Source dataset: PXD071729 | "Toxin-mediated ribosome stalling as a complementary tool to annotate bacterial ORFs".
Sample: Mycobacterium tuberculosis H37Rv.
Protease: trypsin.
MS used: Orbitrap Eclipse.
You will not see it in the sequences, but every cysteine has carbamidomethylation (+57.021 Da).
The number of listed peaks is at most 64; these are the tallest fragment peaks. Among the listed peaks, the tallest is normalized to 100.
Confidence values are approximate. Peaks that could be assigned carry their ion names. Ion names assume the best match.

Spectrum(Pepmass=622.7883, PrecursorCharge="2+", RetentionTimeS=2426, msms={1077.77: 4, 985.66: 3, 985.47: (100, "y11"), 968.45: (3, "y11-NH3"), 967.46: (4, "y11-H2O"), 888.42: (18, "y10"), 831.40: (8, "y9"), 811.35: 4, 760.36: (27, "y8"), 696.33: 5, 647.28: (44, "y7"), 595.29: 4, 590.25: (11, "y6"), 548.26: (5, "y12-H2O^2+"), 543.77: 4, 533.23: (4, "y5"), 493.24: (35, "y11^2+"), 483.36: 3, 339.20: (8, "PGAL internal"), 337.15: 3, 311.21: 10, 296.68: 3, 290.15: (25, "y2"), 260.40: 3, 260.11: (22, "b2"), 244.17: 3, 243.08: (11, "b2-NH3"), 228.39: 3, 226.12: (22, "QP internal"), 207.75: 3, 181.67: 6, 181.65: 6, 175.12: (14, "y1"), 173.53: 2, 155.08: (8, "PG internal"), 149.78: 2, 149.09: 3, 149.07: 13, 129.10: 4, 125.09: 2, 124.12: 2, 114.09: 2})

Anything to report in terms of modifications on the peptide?
No, none to report.

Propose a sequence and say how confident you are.
1. MQPGALGGGADDR, probability 99%

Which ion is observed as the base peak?
Peak m/z 985.47 -> y11: the last 11 residues (PGALGGGADDR), charge 1+.

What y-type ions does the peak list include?
y1, y2, y5, y6, y7, y8, y9, y10 and y11.

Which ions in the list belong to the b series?
b2.

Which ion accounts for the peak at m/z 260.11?
That peak, m/z 260.11, is b2: the first 2 residues (MQ), charge 1+.